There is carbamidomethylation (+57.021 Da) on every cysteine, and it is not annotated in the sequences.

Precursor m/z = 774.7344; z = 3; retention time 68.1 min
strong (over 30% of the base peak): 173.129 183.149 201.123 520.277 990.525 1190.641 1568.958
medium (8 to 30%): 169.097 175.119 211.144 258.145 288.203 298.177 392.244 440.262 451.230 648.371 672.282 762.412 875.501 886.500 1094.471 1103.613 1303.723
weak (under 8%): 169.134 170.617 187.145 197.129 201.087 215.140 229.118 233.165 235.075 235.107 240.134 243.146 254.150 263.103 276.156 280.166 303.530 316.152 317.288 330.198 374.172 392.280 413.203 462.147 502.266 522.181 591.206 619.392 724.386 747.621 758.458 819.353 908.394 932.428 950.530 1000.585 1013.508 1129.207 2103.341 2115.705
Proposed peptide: SLPLSDSGDFLSIDINKPFEK
Estimated probability: 99%
Lower-ranked matches: n/a
Modifications: none
Elemental formula: C105H164N24O35
Theoretical neutral mass: 2321.1791 Da
Mass error: +1.0 ppm
Matched intensity: 64%
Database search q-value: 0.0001
Protein match: ANK_REP_REGION domain-containing protein (A0A5K4FF85)
Protein positions: 405-425
Fragment matches:
  173.129 a2
  183.149 int LP-CO
  201.123 b2
  211.144 int LP
  229.118 int ID
  235.107 int DF-CO
  243.146 int NK
  258.145 y2-H2O
  263.103 int DF
  276.156 y2
  280.166 b3-H2O
  298.177 b3
  316.152 int LSD
  374.172 int PFE
  413.203 int PLSD
  502.266 y4-H2O
  520.277 y4
  648.371 y5
  762.412 y6
  875.501 y7
  990.525 y8
  1103.613 y9
  1190.641 y10
  1303.723 y11

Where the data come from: Sampled organism(s): Schistosoma mansoni. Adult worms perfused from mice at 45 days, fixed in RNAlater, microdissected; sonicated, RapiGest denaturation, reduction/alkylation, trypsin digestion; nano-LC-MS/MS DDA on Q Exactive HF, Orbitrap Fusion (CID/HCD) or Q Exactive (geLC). Sample details: material: esophageal fragment; time: adult, 45 days after mouse infection. Proteins were cut into peptides with trypsin.